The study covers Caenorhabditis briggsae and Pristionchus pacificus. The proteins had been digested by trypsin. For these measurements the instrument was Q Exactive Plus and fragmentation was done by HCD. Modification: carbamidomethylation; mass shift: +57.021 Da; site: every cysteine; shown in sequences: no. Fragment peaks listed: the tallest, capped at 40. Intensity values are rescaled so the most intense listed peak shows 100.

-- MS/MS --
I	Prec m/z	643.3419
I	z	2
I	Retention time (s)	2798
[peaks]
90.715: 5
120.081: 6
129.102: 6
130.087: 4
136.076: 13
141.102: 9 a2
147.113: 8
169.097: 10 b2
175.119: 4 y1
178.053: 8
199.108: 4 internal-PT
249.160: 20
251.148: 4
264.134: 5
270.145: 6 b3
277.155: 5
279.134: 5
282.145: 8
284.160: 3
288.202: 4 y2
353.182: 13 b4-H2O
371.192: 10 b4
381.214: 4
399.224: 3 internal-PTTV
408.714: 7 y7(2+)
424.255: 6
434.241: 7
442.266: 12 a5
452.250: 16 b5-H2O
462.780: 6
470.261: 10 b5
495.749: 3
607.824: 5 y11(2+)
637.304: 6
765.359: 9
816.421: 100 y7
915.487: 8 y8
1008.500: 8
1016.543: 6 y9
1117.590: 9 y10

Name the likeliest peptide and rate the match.
  APTTVPTSNELR (firm)